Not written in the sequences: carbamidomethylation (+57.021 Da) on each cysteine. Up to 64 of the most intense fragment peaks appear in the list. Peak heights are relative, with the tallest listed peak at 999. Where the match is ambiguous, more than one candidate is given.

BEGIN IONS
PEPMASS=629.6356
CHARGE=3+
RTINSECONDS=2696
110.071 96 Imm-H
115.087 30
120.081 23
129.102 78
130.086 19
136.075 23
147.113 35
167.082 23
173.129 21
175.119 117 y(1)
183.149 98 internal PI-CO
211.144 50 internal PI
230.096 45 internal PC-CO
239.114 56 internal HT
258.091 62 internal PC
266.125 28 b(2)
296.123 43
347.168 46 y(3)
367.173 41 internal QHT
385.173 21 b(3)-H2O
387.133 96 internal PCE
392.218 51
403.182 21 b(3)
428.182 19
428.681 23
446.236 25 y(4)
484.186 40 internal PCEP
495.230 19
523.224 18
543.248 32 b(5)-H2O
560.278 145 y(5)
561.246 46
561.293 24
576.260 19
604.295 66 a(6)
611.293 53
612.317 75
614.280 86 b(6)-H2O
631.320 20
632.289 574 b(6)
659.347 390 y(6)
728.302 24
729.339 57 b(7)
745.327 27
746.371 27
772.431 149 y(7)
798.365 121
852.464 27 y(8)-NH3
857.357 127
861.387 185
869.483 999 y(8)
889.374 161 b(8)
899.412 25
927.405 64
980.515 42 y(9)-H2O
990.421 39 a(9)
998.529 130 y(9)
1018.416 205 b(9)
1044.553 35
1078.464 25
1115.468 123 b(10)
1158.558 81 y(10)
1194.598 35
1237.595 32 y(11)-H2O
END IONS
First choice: HQHTGAPCEPIVNVGDR
Confidence: 0.99
Modifications: only the fixed ones | Formula: C78H123N27O26S | Error: -0.2 ppm | Intensity explained: 75% | Bonds covered: 12 of 16 | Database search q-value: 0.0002 | Observed mass: 1885.885 Da | Cleavage: one end was not made by the enzyme | Stretches of unproven order: H1-Q2, T4-A6, G15-D16

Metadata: Cleaved with trypsin. For these measurements the instrument was Orbitrap Exploris 480.